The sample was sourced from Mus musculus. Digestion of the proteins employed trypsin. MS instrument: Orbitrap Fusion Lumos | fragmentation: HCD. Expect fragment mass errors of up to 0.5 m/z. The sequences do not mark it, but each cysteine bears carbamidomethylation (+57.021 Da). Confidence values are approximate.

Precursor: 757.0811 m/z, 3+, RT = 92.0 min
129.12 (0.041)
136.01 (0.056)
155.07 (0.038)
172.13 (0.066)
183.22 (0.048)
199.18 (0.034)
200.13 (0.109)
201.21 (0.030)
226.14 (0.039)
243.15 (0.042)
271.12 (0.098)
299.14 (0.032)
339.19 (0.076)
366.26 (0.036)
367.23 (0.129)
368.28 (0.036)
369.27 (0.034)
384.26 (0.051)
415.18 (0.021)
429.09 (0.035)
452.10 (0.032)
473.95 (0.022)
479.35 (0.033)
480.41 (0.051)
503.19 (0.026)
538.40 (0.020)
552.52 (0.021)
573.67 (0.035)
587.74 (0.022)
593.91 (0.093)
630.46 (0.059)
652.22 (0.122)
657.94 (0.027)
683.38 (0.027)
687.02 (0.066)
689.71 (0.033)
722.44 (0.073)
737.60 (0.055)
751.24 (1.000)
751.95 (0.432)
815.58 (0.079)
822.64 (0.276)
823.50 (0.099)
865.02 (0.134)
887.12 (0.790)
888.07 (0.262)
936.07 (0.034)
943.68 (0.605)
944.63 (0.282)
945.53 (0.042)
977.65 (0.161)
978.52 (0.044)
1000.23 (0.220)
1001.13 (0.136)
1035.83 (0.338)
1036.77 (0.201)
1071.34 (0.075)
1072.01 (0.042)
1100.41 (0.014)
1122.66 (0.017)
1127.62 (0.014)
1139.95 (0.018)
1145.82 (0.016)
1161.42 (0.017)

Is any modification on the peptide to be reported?
Negative.

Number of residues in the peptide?
21 amino acid residues.

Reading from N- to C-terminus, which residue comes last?
That is arginine (R).

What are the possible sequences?
QAALLEEAALLAERFPAQATR (99%)

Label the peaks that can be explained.
y8++ = 473.95, y9++ = 538.40, y11++ = 630.46, y12++ = 687.02, y13++ = 722.44, y15++ = 822.64, y16++ = 887.12, y17++ = 943.68, y18++ = 1000.23, y19++ = 1035.83, y20++ = 1071.34, b2 = 200.13, b3 = 271.12, b4 = 384.26, b4-H2O = 366.26, b4-NH3 = 367.23, b5-H2O = 479.35, a2 = 172.13, a3 = 243.15, precursor-H2O+++ = 751.24, b4-NH3 isotope = 368.28

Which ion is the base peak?
The ion at m/z 751.24 is precursor-H2O+++, corresponding to the whole peptide after loss of water.

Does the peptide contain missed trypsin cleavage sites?
Total missed: 1 (after R14).

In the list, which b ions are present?
b2, b3 and b4.